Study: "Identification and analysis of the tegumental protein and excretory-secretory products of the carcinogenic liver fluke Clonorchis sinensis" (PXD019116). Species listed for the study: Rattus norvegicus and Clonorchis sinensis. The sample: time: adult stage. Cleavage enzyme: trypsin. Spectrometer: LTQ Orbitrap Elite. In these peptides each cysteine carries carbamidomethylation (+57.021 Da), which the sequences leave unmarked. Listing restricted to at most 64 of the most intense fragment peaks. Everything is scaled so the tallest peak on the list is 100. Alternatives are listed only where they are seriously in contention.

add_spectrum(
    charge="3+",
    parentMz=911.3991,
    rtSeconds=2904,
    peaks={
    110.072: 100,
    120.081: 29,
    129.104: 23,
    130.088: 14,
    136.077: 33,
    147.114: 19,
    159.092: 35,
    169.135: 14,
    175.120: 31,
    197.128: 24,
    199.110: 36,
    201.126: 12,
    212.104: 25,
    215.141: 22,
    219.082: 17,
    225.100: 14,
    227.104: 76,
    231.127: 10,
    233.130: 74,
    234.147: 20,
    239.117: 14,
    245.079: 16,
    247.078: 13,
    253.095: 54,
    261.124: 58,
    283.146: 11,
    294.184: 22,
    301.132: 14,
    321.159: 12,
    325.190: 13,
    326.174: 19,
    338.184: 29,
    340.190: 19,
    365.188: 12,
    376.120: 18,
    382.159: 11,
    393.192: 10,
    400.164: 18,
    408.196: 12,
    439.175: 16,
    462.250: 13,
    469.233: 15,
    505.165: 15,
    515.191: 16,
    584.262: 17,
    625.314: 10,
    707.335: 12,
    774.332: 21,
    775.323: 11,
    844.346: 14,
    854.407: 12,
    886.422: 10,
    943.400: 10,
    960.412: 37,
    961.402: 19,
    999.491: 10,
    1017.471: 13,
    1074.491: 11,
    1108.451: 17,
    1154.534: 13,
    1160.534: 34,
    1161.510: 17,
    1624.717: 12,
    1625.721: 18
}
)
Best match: PYFWDHFDPETHSIWFCEYR
Estimated probability: 0.90
Other candidates: none found
Modifications: only the fixed ones
Molecular formula: C131H162N30O34S
Error: +6.0 ppm
Matched intensity: 44%
Bonds covered: 8 of 19
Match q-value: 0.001
Neutral mass: 2731.175 Da
Cleavage: one end was not made by the enzyme
Peaks accounted for:
mz,ion
175.120,y1
338.184,y2
774.332,y5
960.412,y6
1160.534,y8
1624.717,y12
261.124,b2
408.196,b3
1108.451,b8
321.159,y2-NH3
943.400,y6-NH3
233.130,a2
400.164,int. DHF
439.175,int. WDH
515.191,int. DHFD
110.072,Imm-H
120.081,Imm-F
136.077,Imm-Y
159.092,Imm-W
1625.721,y12 isotope